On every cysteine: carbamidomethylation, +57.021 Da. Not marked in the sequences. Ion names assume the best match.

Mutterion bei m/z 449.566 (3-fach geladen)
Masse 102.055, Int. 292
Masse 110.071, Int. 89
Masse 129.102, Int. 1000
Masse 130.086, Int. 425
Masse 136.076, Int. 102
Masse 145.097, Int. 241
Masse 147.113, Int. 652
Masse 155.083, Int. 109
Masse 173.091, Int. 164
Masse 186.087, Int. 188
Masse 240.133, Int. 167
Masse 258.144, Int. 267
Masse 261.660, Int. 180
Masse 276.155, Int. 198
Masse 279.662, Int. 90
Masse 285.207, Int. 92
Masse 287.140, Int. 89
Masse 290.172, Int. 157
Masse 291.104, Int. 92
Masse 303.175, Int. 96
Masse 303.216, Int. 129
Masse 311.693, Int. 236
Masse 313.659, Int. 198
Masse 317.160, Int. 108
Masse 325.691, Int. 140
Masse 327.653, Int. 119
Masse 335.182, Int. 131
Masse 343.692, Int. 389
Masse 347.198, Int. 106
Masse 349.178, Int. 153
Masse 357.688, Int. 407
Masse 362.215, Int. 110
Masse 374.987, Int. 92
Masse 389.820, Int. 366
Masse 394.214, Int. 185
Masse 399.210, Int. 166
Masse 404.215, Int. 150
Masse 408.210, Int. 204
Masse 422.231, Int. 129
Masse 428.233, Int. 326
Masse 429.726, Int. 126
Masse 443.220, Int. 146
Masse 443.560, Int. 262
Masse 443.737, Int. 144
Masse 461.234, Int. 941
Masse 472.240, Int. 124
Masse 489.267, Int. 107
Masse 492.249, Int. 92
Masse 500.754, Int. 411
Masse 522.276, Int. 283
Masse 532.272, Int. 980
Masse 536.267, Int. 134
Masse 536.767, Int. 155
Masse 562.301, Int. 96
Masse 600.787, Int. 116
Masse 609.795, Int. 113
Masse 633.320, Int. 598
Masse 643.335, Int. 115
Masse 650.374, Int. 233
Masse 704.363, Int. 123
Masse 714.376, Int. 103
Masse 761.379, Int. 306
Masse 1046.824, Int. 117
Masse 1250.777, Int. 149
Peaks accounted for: 147.113 y1+, 276.155 y2+, 347.198 y3+, 404.215 y4+, 461.234 y5+, 532.272 y6+, 633.320 y7+, 317.160 y7++, 704.363 y8+, 761.379 y9+, 429.726 y10++, 609.795 y13++, 285.207 b2+, 489.267 b4+, 643.335 b6+, 714.376 b7+, 357.688 b7++, 408.210 b8++, 443.737 b9++, 472.240 b10++, 500.754 b11++, 536.267 b12++, 600.787 b13++, 129.102 y1-H2O+, 130.086 y1-NH3+, 258.144 y2-H2O+, 443.220 y5-H2O+, 313.659 b6-NH3++, 650.374 b7-CH4SO+, 349.178 b7-NH3++, 399.210 b8-H2O++, 492.249 b11-NH3++, 428.233 prec-CH4SO+++, 443.560 prec-H2O+++, 145.097 AT-CO internal, 155.083 GP internal, 173.091 AT internal, 186.087 AGG internal, 102.055 immonium E, 536.767 b12++ 13C
Likeliest peptide: KRM(+15.99)GPGATAGGAEK, very high, 99%
Mods: oxidation on M3
Elemental formula: C54H95N19O19S
Backbone bonds with an ion: 12 of 13
Source protein: Ras-related protein Rab-1A (RAB1A, P62820)
Precursor neutral mass: 1345.676 Da
Order not fixed by the main ion series: M3-G4

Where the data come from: Sample origin: Homo sapiens. The protease used was trypsin. Fragmentation was done with HCD.